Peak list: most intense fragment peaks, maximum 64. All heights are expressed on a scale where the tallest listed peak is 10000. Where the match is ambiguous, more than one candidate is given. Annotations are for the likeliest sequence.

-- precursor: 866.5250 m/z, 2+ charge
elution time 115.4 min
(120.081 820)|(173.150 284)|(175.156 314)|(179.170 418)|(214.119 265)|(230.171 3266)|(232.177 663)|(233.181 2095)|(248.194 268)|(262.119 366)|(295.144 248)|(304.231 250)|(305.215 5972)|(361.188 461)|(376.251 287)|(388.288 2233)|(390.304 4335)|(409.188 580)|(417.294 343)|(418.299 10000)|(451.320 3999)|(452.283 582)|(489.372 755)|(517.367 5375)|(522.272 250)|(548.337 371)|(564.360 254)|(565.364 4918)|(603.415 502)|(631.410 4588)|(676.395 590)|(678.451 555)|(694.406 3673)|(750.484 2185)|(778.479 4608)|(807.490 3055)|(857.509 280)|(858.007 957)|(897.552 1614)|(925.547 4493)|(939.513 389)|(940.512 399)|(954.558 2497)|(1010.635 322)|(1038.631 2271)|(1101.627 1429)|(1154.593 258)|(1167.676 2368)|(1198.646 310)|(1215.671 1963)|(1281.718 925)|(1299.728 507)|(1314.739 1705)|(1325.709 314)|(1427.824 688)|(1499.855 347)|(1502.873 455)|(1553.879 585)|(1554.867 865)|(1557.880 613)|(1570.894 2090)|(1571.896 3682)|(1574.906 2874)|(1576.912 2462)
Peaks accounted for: b1 = 418.30; whole tag = 305.22; b2 = 517.37; y2 = 565.36; b4 = 778.48; b3 = 631.41; b5 = 925.55; a1 = 390.30; y1 = 451.32; y3 = 694.41; y4 = 807.49; y5 = 954.56; b7 = 1167.68; b6 = 1038.63; a4 = 750.48; y7 = 1215.67; y8 = 1314.74; a5 = 897.55; y6 = 1101.63; prec-17^2 = 858.01; b8 = 1281.72; immonium F = 120.08; a2 = 489.37; y3-18 = 676.40; int. NFF = 409.19; a3 = 603.42; int. VNF = 361.19; y2-17 = 548.34; int. NF = 262.12; a6 = 1010.64; y7-17 = 1198.65; prec-18^2 = 857.51; int. VN = 214.12; int. NFFL = 522.27; int. FF = 295.14
Proposed peptide: (+304.21)-LVNFFLENK(+304.21)
Certainty: 0.90
Molecular formula: C70[13C]14H132N14[15N]4O20
Calculated monoisotopic mass: 1731.0216 Da
Precursor mass error: +8.0 ppm
Intensity explained: 74%
Protein: FHF complex subunit HOOK interacting protein 2A (FHIP2A, Q5W0V3)
Location: 168-176
Order taken from the database: none

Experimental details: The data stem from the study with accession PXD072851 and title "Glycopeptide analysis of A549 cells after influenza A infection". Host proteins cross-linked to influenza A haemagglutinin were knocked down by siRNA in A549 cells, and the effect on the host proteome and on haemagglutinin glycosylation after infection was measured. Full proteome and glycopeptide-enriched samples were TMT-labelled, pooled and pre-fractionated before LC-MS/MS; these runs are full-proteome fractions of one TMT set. Experimental condition: organism: Homo sapiens; influenza A virus; strain: A549; material: cells; fraction: F13. Digestion of the proteins employed trypsin. Precursor fragmentation: HCD.